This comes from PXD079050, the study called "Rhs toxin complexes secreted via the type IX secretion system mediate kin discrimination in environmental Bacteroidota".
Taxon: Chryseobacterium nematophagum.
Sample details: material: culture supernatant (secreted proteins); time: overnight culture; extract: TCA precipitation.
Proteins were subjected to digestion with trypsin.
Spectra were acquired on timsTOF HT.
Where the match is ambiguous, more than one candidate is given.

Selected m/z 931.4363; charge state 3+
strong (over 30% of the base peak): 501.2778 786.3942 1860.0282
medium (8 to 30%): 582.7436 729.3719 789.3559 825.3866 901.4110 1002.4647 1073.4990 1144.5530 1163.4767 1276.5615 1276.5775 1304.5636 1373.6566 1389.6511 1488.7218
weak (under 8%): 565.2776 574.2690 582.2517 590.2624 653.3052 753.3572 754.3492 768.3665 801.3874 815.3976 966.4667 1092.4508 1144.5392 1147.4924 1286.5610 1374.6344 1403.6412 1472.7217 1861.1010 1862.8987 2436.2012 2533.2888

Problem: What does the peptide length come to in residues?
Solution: 27 amino acid residues.

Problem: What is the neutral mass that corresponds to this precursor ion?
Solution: That works out to 2791.287 Da: (m/z − 1.00728) × 3.

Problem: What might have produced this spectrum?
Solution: NM[Oxidation]VTGAAQMDGAILVC[Carbamidomethyl]AATDGPMPQTR
Conf.: 0.95

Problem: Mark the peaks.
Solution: 501.2778 = y4; 590.2624 = b6; 729.3719 = y6; 786.3942 = y7; 789.3559 = b8; 815.3976 = y15(2+); 901.4110 = y8; 1002.4647 = y9; 1073.4990 = y10; 1092.4508 = b11; 1144.5392 = y11; 1163.4767 = b12; 1276.5615 = b13; 1286.5610 = y12-H2O; 1304.5636 = y12; 1389.6511 = b14; 1403.6412 = y13; 1488.7218 = b15

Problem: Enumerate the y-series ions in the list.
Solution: y4, y6, y7, y8, y9, y10, y11, y12, y13 and y15.

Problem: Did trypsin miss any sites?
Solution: Count: 0.